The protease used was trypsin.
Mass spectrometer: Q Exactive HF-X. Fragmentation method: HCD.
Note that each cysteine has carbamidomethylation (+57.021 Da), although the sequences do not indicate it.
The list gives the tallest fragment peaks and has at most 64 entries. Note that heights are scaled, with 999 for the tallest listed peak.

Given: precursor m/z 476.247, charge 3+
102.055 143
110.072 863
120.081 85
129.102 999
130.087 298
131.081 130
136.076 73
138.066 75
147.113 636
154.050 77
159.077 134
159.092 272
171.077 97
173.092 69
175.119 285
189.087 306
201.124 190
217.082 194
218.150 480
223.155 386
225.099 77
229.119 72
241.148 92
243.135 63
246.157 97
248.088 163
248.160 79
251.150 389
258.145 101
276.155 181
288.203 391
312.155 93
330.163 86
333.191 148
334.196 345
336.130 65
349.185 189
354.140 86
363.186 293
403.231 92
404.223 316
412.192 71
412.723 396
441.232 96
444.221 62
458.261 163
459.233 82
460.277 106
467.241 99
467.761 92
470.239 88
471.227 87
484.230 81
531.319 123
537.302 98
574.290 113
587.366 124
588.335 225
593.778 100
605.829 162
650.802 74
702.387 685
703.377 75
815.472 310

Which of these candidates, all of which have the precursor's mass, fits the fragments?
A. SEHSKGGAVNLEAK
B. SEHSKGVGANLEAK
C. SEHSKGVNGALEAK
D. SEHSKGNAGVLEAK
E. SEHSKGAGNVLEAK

Best fit: C

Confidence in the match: almost certain
Marked peaks: 147.113: y1, 218.150: y2, 460.277: y4, 531.319: y5, 588.335: y6, 702.387: y7, 537.302: y11++, 605.829: y12++, 404.223: y12+++, 217.082: b2, 354.140: b3, 363.186: b7++, 484.230: b10++, 129.102: y1-H2O, 130.087: y1-NH3, 201.124: y2-NH3, 330.163: y3-NH3, 336.130: b3-H2O, 189.087: a2, 470.239: prec-H2O+++, 102.055: imm(E), 110.072: imm(H)